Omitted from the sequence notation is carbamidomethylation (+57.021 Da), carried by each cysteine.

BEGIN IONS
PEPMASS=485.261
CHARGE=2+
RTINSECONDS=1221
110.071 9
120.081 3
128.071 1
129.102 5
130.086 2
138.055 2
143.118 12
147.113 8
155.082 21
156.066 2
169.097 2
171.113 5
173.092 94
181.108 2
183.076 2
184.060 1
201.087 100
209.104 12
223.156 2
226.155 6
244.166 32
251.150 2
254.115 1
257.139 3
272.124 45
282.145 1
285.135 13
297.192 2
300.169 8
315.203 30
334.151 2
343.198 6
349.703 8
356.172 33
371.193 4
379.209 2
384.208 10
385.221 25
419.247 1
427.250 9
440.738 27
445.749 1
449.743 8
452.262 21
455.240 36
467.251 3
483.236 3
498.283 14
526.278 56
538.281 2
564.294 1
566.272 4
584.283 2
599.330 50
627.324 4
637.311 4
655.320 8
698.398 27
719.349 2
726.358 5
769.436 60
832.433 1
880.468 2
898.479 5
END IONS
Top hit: AEAVFHAPK 0.99
Modified residues: none; Neutral mass: 968.507 Da; Order not shown by the fragments: none
Marked peaks: 110.071: imm(H), 120.081: imm(F), 129.102: y(1)-H2O, 130.086: y(1)-NH3, 143.118: internal-AV-CO, 147.113: y(1), 169.097: internal-AP, 171.113: internal-AV, 173.092: a(2), 181.108: internal-HA-CO, 183.076: b(2)-H2O, 201.087: b(2), 209.104: internal-HA, 226.155: y(2)-H2O, 244.166: y(2), 254.115: b(3)-H2O, 257.139: internal-FH-CO, 272.124: b(3), 285.135: internal-FH, 297.192: y(3)-H2O, 300.169: y(5)^2+, 315.203: y(3), 343.198: a(4), 349.703: y(6)^2+, 356.172: internal-FHA, 371.193: b(4), 385.221: y(7)^2+, 440.738: y(8)-H2O^2+, 449.743: y(8)^2+, 452.262: y(4), 455.240: internal-AVFH, 599.330: y(5), 627.324: a(6), 637.311: b(6)-H2O, 655.320: b(6), 698.398: y(6), 726.358: b(7), 769.436: y(7), 880.468: y(8)-H2O, 898.479: y(8)

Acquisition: Sample conditions: run type: standard. The method of fragmentation was HCD. These are synthetic peptides, not a digest.